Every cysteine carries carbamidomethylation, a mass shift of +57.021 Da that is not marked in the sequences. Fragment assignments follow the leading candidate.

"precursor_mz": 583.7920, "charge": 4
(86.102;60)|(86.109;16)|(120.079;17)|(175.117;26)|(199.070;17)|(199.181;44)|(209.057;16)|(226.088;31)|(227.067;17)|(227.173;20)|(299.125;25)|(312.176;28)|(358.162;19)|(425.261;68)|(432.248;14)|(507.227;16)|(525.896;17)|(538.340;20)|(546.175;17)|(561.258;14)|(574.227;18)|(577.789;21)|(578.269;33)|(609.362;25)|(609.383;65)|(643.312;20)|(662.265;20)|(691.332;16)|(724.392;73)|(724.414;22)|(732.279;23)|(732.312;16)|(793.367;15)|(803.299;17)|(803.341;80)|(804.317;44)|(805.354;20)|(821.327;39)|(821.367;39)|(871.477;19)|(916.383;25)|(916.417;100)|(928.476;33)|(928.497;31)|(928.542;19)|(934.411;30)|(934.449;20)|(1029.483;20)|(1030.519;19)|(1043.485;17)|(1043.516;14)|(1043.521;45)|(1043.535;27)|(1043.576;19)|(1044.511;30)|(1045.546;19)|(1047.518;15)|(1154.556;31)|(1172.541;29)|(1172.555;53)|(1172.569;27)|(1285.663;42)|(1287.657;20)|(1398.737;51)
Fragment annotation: y1 +R 175.117; y2 +H 312.176; y3 +L 425.261; y4 +L 538.340; y5 +A 609.383; y6 +D 724.414; y7 +F 871.477; y8 +G 928.497; y9 +D 1043.521; y10 +E 1172.569; y11 +L 1285.663; y12 +L 1398.737; b8 821.367; b9 +I 934.449; b10 +L 1047.518; y10-H2O 1154.556; y10-H2O(2+) 577.789; y10-NH3(2+) 578.269; b2-NH3 227.067; b5-H2O 574.227; b6-NH3 662.265; b7-H2O 732.312; b8-H2O 803.341; b8-NH3 804.317; b9-H2O 916.417; internal-IL-CO 199.181; internal-IL 227.173; internal-LED 358.162; internal-PNHSA 507.227; Imm-F 120.079
Possible peptides:
* ENPNHSAAILLEDGFDALLHR, confident, 99%
Mods: none
Formula: C102H158N30O33
Calculated mass: 2331.1608 Da
Error: -9.4 ppm
Intensity explained: 54%
Bond coverage: 13 of 20
From protein: Uncharacterized protein HP_0190 (HP_0190, P56117)
Location: 49-69
Organism: Helicobacter pylori
Observed mass: 2331.139 Da

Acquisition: Sample conditions: organism: Helicobacter pylori. Cleavage enzyme: trypsin.